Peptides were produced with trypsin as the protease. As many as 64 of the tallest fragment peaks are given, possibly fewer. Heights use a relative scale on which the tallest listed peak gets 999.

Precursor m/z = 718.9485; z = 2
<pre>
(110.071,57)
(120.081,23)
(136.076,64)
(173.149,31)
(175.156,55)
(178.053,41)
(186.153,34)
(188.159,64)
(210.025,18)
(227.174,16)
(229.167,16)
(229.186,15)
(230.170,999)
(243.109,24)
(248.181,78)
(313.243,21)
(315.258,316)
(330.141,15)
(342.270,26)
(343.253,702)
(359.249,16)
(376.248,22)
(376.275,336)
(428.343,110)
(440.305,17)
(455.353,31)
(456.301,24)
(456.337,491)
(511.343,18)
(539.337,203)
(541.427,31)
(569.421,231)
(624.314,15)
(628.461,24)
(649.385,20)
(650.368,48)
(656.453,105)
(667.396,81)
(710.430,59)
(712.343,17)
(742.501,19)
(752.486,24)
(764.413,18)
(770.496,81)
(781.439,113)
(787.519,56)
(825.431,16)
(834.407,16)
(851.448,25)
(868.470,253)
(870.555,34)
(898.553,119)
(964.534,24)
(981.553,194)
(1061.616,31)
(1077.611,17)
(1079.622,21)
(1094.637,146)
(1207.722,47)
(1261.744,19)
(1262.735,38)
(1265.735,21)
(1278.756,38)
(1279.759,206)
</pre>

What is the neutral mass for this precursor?
Computed: 1435.882 Da. Method: (m/z − 1.00728) × 2.

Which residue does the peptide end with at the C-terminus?
K = lysine.

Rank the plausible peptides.
1. [+229.1629]-LILSNQYK[+229.1629]	0.99

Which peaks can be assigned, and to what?
Y immonium = 136.08; int IL = 227.17; cleaved tag = 230.17; int NQ = 243.11; a1+ = 315.26; int SNQ = 330.14; b1+ = 343.25; y1-NH3+ = 359.25; y1+ = 376.28; a2+ = 428.34; b2+ = 456.34; y2+ = 539.34; a3+ = 541.43; b3+ = 569.42; a4+ = 628.46; y3-H2O+ = 649.39; y3-NH3+ = 650.37; b4+ = 656.45; y3+ = 667.40; precursor-NH3++ = 710.43; a5+ = 742.50; b5-H2O+ = 752.49; y4-NH3+ = 764.41; b5+ = 770.50; y4+ = 781.44; y5-NH3+ = 851.45; y5+ = 868.47; a6+ = 870.56; b6+ = 898.55; y6-NH3+ = 964.53; y6+ = 981.55; b7+ = 1061.62; y7-NH3+ = 1077.61; y7+ = 1094.64

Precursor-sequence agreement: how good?
+1.4 ppm, based on a calculated m/z of 718.9475.

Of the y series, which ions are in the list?
y1, y2, y3, y4, y5, y6 and y7.

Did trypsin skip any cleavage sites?
The peptide contains none.